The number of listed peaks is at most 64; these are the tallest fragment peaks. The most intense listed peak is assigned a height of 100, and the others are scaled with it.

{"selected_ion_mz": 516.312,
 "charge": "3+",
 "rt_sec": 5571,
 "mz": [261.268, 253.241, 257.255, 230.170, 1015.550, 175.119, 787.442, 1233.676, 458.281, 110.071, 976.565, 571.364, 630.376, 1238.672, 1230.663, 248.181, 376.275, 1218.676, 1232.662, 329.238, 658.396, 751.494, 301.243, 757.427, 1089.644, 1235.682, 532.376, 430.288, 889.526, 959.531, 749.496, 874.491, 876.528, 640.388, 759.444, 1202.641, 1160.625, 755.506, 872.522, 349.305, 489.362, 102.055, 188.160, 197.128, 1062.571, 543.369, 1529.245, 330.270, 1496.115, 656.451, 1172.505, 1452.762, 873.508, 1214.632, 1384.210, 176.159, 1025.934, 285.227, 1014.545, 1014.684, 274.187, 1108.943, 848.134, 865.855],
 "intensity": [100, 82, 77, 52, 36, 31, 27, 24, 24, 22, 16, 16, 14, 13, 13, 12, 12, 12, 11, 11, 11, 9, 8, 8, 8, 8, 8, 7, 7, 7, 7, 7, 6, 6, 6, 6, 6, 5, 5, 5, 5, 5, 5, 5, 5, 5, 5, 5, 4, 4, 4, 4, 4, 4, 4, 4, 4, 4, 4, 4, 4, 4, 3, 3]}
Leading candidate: [TMT6plex]-VEISEIDK[TMT6plex]R
Confidence: 0.99
Elemental formula: C62[13C]8H121N15[15N]2O21 | Calculated mass: 1545.9132 Da | Share of listed intensity explained: 36% | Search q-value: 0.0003 | Protein: Nesprin-1 (MGAL_10B092269, A0A8B6GHV0) | Position in protein: 1433-1441 | Measured neutral mass: 1545.914 Da | Order not shown by the fragments: I6-D7
Marked peaks: tag ion (230.170), b(7) (1015.550), y(1) (175.119), b(5) (787.442), b(2) (458.281), y(6) (976.565), b(3) (571.364), y(3)-NH3 (630.376), b(1) (329.238), b(4) (658.396), a(1) (301.243), y(7) (1089.644), y(2) (532.376), a(2) (430.288), y(5) (889.526), y(6)-NH3 (959.531), b(4)-H2O (640.388), a(5) (759.444), Imm-E (102.055), a(3) (543.369)

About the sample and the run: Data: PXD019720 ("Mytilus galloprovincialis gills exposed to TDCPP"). Species of origin: Mytilus galloprovincialis. The digestion used trypsin. Which instrument? LTQ Orbitrap Elite.